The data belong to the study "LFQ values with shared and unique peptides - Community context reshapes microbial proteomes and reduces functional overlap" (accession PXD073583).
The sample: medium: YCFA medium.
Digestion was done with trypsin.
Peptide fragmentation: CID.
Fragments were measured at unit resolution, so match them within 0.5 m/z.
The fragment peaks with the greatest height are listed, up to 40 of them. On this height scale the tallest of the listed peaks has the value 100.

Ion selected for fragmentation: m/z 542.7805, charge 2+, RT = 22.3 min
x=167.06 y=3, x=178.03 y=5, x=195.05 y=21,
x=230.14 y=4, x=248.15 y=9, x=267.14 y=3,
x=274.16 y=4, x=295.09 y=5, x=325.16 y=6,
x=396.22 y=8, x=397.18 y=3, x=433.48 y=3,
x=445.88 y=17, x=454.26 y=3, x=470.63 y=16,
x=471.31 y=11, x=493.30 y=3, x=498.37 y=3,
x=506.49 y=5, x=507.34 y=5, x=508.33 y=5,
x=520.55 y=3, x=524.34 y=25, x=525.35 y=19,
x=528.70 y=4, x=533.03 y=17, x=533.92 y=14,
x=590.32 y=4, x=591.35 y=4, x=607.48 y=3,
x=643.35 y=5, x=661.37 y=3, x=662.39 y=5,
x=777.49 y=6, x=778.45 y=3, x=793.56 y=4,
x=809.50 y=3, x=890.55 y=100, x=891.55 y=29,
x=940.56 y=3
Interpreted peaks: 508.33 y4, 607.48 y5 +V, 890.55 y8 +PGE, 445.88 y8 2+, 195.05 b2 +GH, 590.32 y5-NH3, 167.06 a2, 891.55 y8 13C
Proposed peptide: GHPGEVYAVR, very high, 98%
PTMs: none | Formula: C48H73N15O14 | Calculated mass: 1083.5461 Da | Intensity explained: 46% | Cleavages seen: 3 of 9 | From protein: Glutamine--fructose-6-phosphate aminotransferase [isomerizing] (SAMN02745229_01446, A0A1M5YFY5) | Organism: Butyrivibrio fibrisolvens | Measured neutral mass: 1083.546 Da | Residues the ladder does not order: G1-H2, P3-E5, Y7-R10